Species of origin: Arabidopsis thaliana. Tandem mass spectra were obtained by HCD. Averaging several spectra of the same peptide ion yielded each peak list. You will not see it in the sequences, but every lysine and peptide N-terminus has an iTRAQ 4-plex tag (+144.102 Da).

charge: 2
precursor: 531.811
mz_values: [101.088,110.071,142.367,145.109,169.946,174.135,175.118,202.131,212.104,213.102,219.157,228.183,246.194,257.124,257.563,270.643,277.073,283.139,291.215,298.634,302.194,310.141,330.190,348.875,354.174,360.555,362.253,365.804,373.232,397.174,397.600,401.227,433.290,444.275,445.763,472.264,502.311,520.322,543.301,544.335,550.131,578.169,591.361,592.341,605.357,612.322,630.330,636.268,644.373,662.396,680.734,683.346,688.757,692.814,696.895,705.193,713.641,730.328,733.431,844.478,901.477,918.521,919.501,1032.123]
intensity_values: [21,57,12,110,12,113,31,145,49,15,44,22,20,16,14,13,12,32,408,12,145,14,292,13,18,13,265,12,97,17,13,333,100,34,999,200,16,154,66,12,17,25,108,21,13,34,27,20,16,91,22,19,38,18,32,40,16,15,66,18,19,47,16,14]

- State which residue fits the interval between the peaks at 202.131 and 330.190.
  The peaks are 128.059 apart, matching glutamine (Q) with residue mass 128.059.

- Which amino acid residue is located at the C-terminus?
  Lysine [K].

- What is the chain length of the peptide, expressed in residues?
  Length: 9 residues.

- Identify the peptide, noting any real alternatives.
  GQAAASAAK (0.99)

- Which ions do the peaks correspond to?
  - 145.109: whole tag
- 174.135: a1
- 202.131: b1
- 291.215: y1
- 302.194: a2
- 330.190: b2
- 362.253: y2
- 373.232: a3
- 401.227: b3
- 433.290: y3
- 444.275: a4
- 472.264: b4
- 502.311: y4-H2O
- 520.322: y4
- 543.301: b5
- 591.361: y5
- 612.322: b6-H2O
- 630.330: b6
- 662.396: y6
- 733.431: y7

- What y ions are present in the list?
  y1, y2, y3, y4, y5, y6 and y7.